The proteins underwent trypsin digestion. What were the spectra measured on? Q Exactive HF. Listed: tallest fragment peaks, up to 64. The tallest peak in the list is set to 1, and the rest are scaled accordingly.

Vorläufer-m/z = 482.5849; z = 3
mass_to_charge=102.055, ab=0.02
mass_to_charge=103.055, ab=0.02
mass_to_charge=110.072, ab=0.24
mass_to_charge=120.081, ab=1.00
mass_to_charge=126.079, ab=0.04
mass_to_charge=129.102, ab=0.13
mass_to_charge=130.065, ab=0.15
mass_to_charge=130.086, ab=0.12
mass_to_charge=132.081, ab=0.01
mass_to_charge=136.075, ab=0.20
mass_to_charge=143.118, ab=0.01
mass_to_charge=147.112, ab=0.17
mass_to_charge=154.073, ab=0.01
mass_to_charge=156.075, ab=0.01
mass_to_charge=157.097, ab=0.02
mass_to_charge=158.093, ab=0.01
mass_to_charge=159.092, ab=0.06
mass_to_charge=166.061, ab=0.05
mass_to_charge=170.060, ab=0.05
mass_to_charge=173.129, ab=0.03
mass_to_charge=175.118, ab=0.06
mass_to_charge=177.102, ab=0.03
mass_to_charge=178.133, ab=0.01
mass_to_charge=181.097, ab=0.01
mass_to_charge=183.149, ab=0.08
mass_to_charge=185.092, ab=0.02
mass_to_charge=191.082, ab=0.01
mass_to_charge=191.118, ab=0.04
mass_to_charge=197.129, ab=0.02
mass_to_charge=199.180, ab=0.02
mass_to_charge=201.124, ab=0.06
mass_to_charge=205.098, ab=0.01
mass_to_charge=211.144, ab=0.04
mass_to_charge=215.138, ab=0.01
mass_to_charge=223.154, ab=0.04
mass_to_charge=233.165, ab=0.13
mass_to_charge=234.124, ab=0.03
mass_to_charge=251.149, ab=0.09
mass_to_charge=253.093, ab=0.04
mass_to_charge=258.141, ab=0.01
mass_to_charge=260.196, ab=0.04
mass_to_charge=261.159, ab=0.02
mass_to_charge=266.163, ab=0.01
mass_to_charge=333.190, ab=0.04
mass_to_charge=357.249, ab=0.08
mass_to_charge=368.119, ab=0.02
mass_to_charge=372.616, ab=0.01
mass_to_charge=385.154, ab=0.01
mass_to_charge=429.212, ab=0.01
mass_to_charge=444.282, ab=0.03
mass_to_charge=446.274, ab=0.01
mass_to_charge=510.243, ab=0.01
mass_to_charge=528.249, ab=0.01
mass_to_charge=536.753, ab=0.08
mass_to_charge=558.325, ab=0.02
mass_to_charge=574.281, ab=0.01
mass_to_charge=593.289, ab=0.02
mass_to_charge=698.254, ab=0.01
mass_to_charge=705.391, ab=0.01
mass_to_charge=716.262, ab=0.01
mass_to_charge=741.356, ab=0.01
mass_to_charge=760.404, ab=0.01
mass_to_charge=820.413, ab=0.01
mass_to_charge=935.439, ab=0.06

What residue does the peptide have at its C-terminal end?
The residue is lysine (K).

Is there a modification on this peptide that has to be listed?
Nope.

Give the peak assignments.
147.112 y1, 260.196 y2, 357.249 y3, 444.282 y4, 558.325 y5, 705.391 y6, 820.413 y7, 935.439 y8, 536.753 y9^2, 593.289 y10^2, 261.159 b2, 741.356 b6, 129.102 y1-H2O, 130.086 y1-NH3, 528.249 y9-NH3^2, 233.165 a2, 157.097 int. SP-CO, 183.149 int. PI-CO, 185.092 int. SP, 211.144 int. PI, 223.154 int. LH-CO, 251.149 int. LH, 253.093 int. HD, 368.119 int. HDD, 110.072 H immonium, 120.081 F immonium

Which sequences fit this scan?
FLLHDDFNSPIK - 0.99

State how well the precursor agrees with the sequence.
The mass error is -1.5 ppm, as the calculated m/z is 482.5856.

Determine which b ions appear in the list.
b2 and b6.